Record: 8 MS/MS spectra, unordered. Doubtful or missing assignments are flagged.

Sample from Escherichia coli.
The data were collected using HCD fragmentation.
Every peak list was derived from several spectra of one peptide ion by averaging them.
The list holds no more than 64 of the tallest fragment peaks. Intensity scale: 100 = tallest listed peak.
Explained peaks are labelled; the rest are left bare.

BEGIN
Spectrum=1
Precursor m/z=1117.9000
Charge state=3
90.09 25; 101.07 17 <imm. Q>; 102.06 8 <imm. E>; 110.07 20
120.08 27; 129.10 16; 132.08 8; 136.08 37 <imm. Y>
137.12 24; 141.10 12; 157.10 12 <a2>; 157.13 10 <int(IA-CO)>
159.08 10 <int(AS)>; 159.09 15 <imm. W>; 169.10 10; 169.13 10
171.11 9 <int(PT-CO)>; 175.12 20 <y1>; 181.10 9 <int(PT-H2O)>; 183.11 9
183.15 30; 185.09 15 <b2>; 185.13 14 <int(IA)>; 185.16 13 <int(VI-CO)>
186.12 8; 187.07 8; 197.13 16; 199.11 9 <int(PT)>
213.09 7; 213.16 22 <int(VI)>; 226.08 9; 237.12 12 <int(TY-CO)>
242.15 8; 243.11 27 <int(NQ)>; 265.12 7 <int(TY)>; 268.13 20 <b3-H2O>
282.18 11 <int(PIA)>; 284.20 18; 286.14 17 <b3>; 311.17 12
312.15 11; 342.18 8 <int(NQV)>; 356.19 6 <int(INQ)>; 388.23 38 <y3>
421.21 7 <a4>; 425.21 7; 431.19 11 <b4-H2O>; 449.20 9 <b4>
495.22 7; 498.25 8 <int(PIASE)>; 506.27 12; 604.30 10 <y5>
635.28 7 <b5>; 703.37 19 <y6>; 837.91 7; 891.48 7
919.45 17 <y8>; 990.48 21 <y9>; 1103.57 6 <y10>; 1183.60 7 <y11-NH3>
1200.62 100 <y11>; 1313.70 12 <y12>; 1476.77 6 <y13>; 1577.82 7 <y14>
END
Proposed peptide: SPTYWNNAK(+58.01)TVINQVTYLPIASEVTDVNR (99%)
Mods: carboxymethylation on K9
Species: Escherichia coli

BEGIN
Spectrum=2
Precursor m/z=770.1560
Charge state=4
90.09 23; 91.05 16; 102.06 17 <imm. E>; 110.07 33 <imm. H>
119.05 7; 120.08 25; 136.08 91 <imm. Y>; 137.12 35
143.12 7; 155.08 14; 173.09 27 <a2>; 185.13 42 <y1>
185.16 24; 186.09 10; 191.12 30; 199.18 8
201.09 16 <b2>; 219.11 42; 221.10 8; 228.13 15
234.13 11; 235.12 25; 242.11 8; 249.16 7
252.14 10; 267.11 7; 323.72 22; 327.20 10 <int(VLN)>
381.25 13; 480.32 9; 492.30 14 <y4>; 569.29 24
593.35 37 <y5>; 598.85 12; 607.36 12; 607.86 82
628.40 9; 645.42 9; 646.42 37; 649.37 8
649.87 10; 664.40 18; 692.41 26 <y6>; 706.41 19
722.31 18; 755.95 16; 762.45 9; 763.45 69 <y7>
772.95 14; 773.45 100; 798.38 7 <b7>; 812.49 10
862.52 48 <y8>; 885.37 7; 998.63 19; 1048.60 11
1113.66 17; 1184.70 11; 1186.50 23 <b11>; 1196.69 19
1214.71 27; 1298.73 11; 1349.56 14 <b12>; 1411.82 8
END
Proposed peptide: AEYTPHVDTGDYIIVLNADKVAVTGNK(+8.01)R(+10.01) (90%)
Mods: a heavy SILAC label on K27 and a heavy SILAC label on R28
Species: Escherichia coli

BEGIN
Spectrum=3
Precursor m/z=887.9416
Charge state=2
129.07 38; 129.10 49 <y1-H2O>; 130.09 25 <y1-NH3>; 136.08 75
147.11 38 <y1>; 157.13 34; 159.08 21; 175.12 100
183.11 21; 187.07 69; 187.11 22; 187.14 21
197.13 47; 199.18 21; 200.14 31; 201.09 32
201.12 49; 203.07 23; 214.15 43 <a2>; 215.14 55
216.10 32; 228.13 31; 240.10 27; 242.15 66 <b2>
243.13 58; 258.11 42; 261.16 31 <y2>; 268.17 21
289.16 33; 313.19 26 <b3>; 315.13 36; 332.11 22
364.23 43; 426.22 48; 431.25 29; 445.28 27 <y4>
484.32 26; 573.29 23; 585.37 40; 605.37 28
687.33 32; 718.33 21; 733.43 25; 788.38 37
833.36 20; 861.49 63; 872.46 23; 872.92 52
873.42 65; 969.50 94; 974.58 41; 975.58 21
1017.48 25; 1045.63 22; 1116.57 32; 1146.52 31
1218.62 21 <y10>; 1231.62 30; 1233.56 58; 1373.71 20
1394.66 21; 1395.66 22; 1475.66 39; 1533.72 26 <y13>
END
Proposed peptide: QLAEDPFNN(+15.99)WVALNK (90%)
Mods: oxidation on N9
Species: Escherichia coli

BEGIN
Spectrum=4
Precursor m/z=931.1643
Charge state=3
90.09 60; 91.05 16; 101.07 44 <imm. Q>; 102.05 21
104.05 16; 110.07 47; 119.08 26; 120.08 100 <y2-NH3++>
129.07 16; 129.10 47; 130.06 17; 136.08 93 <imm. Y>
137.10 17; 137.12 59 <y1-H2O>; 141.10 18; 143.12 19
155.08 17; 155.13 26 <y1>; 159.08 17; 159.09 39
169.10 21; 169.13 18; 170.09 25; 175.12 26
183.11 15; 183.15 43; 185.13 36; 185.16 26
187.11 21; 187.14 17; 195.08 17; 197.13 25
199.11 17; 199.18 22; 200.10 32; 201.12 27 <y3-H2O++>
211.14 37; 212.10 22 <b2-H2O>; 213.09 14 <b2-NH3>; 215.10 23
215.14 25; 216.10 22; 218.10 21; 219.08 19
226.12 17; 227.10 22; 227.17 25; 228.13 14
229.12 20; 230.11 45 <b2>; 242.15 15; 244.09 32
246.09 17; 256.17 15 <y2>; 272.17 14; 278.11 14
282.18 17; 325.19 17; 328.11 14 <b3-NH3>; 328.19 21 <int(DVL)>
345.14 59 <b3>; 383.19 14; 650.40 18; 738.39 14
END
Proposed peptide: TQDVLLVAQYQFDFGLR(+10.01)PSIAYTK(+8.01) (60%); else something unlisted (40%)

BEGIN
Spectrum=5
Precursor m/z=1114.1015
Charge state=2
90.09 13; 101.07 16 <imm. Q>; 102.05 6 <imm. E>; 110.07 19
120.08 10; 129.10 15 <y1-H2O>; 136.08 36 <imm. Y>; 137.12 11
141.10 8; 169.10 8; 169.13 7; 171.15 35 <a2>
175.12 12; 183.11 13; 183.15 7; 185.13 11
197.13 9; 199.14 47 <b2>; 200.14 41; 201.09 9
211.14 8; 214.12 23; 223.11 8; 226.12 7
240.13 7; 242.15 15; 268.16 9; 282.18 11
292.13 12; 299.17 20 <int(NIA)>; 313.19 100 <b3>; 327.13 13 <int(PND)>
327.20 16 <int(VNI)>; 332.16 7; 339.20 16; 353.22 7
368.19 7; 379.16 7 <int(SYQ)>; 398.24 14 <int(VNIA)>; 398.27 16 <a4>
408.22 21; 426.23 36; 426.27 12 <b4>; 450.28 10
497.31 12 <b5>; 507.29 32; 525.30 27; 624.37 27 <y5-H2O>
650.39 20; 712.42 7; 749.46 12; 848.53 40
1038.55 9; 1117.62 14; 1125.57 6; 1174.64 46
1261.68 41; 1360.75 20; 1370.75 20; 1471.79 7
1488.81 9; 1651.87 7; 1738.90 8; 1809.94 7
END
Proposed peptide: VVNIASYQVSPNDVVSIR(+10.01)EK (60%); else something unlisted (40%)

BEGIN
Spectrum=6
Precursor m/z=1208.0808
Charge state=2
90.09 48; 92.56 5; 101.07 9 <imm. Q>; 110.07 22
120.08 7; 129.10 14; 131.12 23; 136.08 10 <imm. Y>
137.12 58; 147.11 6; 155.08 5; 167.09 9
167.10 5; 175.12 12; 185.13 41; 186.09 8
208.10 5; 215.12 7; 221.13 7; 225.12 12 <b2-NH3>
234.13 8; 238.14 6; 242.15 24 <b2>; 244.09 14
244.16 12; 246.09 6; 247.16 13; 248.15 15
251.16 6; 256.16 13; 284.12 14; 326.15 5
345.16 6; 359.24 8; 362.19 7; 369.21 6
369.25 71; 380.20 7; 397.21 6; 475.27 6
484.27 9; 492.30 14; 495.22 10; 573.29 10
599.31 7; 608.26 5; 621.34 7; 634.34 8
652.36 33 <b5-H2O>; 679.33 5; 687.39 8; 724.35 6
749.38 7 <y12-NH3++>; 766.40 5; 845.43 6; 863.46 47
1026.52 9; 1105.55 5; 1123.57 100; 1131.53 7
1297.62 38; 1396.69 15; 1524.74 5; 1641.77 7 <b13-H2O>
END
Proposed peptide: LQK(+57.02)NECQVM(+57.02)PYPNPAD(+57.02)IAR(+57.02) (25%); else LQK(+57.02)NE(+57.02)CQVM(+57.02)PYPNPADIAR(+57.02) (20%); else LQKNE(+57.02)CQVM(+57.02)PYPNPAD(+57.02)IAR(+57.02) (15%); else something unlisted (40%)
These differ only in where the modification sits.

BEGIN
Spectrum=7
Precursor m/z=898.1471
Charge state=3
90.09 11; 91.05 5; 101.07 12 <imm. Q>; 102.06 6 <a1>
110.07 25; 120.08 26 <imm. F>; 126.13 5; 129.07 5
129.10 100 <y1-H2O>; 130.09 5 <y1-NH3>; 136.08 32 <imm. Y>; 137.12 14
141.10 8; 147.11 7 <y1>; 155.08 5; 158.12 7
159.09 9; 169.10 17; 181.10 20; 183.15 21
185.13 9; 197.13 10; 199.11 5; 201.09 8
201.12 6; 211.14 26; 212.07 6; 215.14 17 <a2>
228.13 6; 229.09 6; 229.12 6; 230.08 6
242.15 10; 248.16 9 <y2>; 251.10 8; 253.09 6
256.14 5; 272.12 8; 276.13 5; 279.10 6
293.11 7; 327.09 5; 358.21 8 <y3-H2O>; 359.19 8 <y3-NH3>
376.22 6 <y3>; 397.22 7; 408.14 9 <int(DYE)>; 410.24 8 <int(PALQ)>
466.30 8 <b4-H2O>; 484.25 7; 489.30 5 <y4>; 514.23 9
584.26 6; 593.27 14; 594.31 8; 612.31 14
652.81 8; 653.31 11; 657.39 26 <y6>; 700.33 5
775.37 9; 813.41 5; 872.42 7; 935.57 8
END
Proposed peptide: ELKLDYELKPM(+43.01)DFSGIIPALQTK (60%); else something unlisted (40%)

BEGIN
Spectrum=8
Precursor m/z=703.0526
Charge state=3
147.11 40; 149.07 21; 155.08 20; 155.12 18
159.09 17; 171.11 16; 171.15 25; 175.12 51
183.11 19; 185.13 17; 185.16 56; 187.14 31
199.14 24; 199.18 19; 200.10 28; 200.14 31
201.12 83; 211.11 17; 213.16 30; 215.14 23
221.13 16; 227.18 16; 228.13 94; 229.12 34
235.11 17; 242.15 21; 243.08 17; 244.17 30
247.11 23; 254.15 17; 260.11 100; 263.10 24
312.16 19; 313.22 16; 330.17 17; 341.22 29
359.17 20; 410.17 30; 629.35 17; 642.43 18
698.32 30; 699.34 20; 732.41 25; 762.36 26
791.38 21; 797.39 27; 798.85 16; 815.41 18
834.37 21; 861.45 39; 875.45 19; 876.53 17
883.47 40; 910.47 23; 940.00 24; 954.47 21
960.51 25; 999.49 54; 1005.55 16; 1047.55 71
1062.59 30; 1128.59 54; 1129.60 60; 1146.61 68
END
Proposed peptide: not identified